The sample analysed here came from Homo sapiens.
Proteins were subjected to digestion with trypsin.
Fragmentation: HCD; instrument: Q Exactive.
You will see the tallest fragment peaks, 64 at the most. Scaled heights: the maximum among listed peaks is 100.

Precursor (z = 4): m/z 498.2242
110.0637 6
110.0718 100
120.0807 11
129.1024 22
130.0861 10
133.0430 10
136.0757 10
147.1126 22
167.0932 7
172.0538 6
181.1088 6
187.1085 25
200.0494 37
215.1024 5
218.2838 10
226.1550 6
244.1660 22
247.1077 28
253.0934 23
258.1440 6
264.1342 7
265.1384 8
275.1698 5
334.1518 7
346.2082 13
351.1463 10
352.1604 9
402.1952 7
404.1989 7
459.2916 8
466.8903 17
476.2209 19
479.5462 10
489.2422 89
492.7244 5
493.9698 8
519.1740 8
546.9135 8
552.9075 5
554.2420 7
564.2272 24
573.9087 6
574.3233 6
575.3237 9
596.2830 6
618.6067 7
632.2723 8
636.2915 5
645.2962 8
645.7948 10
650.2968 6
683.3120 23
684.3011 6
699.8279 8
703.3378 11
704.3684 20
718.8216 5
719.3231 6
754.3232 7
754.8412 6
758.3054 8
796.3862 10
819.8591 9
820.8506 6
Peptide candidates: {"HDVMAHVH[Carbamidomethyl]TFGHC[Carbamidomethyl]C[Carbamidomethyl]PK": 0.50, "HDVMAH[Carbamidomethyl]VHTFGHC[Carbamidomethyl]C[Carbamidomethyl]PK": 0.20}
Labelled peaks (first sequence): {"imm H": 110.0718, "imm F": 120.0807, "y1-H2O": 129.1024, "y1-NH3": 130.0861, "imm C(cam)": 133.0430, "y1": 147.1126, "int(DV-CO)": 187.1085, "int(DV)": 215.1024, "y2-H2O": 226.1550, "y2": 244.1660, "b2": 253.0934, "b3-H2O": 334.1518, "y5^2+": 351.1463, "b3": 352.1604, "y3": 404.1989, "b12^3+": 476.2209, "y11^3+": 479.5462, "b8^2+": 492.7244, "precursor-NH3^4+": 493.9698, "y13^3+": 546.9135, "b5": 554.2420, "y4": 564.2272, "b11-H2O^2+": 636.2915, "b11^2+": 645.2962, "b11^2+ iso1": 645.7948, "y10^2+": 650.2968, "y11^2+": 718.8216, "y11^2+ iso1": 719.3231, "y6": 758.3054, "y13^2+": 819.8591}